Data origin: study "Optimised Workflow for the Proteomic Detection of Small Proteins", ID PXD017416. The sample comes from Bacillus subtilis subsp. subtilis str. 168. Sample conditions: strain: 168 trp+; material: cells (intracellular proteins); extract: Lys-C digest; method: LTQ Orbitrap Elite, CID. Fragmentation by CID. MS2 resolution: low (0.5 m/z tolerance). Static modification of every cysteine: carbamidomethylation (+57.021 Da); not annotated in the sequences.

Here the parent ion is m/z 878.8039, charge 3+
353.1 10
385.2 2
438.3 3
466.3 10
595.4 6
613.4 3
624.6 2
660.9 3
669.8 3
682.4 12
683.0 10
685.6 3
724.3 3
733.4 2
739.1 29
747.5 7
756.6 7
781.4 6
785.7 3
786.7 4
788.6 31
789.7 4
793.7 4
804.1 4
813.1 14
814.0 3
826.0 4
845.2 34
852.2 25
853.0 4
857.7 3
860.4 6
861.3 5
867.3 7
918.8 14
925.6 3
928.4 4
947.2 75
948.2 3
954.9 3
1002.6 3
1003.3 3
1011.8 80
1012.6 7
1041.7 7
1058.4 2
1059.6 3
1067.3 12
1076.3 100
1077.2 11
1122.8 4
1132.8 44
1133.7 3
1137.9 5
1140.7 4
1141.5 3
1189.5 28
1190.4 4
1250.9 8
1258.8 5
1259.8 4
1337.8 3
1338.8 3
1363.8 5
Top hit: EQLLEEGFIVLPYTSDDVVLARK (0.99)
Calculated monoisotopic mass: 2633.3952 Da
Intensity explained: 72%
Bond coverage: 12 of 22
Protein match: Thiazole synthase (thiG, O31618)
Species: Bacillus subtilis
Precursor neutral mass: 2633.390 Da
Order not shown by the fragments: E1-Q2, P12-S15, V18-K23
Fragment ions: 1076.3 y19^2 | 1011.8 y18^2 | 947.2 y17^2 | 1132.8 y20^2 | 845.2 y15^2 | 788.6 y14^2 | 739.1 y13^2 | 1189.5 y21^2 | 918.8 y16^2 | 682.4 y12^2 | 1067.3 y19-H2O^2 | 353.1 b3-H2O | 466.3 b4-H2O | 860.4 b15^2 | 595.4 b5-H2O | 781.4 b7-H2O | 1363.8 y12 | 1140.7 b10-H2O | 928.4 b8-H2O | 1059.6 b9 | 724.3 b6-H2O | 685.6 y6 | 613.4 b5